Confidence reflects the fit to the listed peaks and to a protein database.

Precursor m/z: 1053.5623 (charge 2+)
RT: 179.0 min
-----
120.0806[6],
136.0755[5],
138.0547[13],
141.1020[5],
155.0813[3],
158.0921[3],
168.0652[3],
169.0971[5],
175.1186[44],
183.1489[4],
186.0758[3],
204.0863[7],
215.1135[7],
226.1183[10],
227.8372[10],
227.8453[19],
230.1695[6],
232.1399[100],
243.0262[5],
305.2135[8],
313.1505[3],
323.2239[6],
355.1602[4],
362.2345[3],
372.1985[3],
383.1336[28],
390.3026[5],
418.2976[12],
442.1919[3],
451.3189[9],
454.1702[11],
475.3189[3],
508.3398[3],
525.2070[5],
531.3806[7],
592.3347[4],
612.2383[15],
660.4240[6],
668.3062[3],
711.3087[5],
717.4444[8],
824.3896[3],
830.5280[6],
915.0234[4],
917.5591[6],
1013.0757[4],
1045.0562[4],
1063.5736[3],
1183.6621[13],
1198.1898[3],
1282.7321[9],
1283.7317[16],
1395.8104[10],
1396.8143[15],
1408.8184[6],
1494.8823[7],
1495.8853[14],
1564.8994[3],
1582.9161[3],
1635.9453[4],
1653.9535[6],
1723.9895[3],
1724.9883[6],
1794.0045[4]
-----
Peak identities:
- 175.12: y1
- 232.14: y2
- 383.13: y3
- 454.17: y4
- 525.21: y5
- 612.24: y6
- 711.31: y7
- 824.39: y8
- 418.30: b1
- 531.38: b2
- 660.42: b3
- 717.44: b4
- 830.53: b5
- 917.56: b6
- 1183.66: b8
- 592.33: b8++
- 1282.73: b9
- 1395.81: b10
- 1494.88: b11
- 1723.99: b14
- 158.09: y1-NH3
- 215.11: y2-NH3
- 390.30: a1
- 1045.06: precursor-NH3++
- 305.21: cleaved tag
- 1396.81: b10 M+1
- 1724.99: b14 M+1
Interpretation: [TMTpro]-LIEGLSHEVIVSAAC[Trioxidation]GR, very likely, 90%
Modifications: a TMTpro tag on the N-terminus and trioxidation on C15
Molecular formula: C83[13C]7H153N23[15N]2O30S
Monoisotopic mass: 2105.1111 Da
Error: -0.5 ppm
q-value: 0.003
Source protein: Protein RCC2 (RCC2, Q9P258)
Residues: 195-211
Organism: Homo sapiens
Order not shown by the fragments: H7-E8

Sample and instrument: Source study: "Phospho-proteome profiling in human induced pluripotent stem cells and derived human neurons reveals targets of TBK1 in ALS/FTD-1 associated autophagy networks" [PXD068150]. Sample origin: Homo sapiens. The sample: method: TMTpro 18-plex, Orbitrap HCD MS2. Peptides were produced with trypsin as the protease. Fragmentation by HCD.